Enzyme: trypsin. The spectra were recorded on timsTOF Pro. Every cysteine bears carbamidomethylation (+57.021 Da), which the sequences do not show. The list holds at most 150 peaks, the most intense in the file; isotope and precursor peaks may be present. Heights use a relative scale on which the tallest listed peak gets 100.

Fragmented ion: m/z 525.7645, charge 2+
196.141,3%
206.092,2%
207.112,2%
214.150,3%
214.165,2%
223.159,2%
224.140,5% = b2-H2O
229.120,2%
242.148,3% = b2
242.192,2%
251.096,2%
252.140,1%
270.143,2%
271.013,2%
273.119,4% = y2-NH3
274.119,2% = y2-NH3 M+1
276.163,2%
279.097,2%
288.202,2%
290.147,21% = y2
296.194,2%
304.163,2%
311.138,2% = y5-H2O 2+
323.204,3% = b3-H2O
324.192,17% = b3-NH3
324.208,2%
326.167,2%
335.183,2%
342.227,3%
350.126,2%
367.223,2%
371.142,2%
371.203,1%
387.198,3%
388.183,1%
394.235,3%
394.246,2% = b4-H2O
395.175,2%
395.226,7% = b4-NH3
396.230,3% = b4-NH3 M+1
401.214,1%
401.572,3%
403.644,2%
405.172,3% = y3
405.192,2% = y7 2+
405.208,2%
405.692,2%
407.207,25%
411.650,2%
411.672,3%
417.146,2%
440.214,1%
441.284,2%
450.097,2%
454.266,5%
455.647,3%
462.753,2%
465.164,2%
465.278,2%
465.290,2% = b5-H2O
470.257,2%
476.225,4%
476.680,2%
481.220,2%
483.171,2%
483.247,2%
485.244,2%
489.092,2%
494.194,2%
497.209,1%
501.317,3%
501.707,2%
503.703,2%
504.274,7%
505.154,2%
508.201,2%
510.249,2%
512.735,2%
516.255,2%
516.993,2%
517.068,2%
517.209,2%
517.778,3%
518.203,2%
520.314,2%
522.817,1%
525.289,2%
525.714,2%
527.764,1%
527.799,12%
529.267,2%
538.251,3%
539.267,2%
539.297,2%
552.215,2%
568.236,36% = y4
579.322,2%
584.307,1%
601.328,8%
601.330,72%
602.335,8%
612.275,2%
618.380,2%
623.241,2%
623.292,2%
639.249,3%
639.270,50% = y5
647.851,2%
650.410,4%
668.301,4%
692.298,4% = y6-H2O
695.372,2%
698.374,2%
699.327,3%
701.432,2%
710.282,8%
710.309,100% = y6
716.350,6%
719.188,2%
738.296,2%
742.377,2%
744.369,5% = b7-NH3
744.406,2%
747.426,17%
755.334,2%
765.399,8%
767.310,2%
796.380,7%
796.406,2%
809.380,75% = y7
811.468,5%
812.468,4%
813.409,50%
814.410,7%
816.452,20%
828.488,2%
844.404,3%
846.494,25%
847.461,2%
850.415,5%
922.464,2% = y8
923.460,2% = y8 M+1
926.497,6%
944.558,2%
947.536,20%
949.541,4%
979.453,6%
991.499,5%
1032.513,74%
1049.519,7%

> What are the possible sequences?
QIVAAYDDR
Estimated probability: 0.99
Alternative assignments: none close